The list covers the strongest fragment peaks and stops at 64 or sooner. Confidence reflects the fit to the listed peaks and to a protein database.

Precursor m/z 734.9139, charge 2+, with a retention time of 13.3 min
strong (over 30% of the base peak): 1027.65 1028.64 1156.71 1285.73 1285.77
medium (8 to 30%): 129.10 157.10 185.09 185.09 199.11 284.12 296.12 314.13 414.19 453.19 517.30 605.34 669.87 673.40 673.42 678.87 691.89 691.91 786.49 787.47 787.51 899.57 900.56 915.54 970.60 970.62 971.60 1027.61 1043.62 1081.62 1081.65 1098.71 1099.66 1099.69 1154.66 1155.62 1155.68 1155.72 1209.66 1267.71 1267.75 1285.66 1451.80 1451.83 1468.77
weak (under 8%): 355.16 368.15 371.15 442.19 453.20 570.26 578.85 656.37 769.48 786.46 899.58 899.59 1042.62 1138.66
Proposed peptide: SPEGAGALLRKQEL (0.98)
Formula: C63H109N19O21
Calculated monoisotopic mass: 1467.8045 Da
Mass error: +5.9 ppm
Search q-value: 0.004
Precursor neutral mass: 1467.813 Da
Peak identities: 157.10 -> a2, 899.57 -> y7, 786.49 -> y6, 296.12 -> b3-H2O, 1155.68 -> y11, 900.56 -> y7 isotope, 1027.61 -> y9, 673.40 -> y5, 284.12 -> internal PEG, 970.60 -> y8, 414.19 -> a5, 1081.65 -> y10-NH3, 517.30 -> y4, 185.09 -> b2, 1267.71 -> y12-NH3, 314.13 -> b3, 656.37 -> y5-NH3, 371.15 -> b4, 442.19 -> b5, 1138.66 -> y11-NH3, 570.26 -> b7, 355.16 -> internal PEGA, 769.48 -> y6-NH3

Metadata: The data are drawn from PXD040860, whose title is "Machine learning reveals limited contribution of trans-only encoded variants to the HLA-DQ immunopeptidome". Sample: Homo sapiens. Sample conditions: run type: fraction series; strain: IHW09013; material: HLA-homozygous B lymphoblastoid cells; medium: RPMI with 15% fetal bovine serum and sodium pyruvate; extract: HLA-DQ-bound peptides (SPVL3 antibody affinity eluate); fraction: RP-HPLC fraction 20. No protease was added before measurement. MS instrument: TripleTOF 5600.